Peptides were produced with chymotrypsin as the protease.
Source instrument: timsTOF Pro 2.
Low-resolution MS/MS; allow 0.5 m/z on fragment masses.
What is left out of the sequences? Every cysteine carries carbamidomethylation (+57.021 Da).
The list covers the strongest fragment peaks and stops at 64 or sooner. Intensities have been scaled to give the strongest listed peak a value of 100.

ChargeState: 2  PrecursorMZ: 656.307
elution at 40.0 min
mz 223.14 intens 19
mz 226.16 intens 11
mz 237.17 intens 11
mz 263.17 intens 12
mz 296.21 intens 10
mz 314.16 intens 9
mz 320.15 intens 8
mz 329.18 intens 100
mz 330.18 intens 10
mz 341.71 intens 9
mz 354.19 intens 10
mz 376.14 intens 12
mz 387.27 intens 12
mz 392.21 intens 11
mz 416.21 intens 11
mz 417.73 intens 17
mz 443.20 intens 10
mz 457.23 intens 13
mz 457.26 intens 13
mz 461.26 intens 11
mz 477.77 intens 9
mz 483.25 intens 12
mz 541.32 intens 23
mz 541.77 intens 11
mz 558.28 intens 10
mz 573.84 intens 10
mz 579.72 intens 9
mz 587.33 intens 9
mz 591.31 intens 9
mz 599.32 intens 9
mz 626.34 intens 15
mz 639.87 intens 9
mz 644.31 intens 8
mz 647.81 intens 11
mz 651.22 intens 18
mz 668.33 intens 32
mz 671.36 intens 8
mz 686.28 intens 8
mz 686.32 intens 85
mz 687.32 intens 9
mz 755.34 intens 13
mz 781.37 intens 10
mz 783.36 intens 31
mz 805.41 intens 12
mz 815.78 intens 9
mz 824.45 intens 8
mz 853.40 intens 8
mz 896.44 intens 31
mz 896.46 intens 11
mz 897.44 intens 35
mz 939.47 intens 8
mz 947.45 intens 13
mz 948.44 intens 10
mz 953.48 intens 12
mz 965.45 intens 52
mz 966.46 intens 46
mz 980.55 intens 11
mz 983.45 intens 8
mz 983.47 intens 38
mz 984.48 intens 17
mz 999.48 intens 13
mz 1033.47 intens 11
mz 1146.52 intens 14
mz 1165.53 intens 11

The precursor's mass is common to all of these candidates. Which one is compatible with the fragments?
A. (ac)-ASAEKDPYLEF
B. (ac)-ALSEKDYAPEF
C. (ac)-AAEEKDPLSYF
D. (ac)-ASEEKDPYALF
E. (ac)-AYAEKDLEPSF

The peptide is (ac)-AAEEKDPLSYF (C). Count of matched b and y ions: 6 for A, 8 for B, 13 for C, 7 for D and 4 for E.

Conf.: firm, 99%
Interpreted peaks: {"329.18": "y2", "416.21": "y3", "626.34": "y5", "314.16": "b3", "443.20": "b4", "686.32": "b6", "783.36": "b7", "896.44": "b8", "983.47": "b9", "1146.52": "b10", "296.21": "b3-H2O", "668.33": "b6-H2O", "965.45": "b9-H2O", "755.34": "a7", "687.32": "b6 13C", "984.48": "b9 13C"}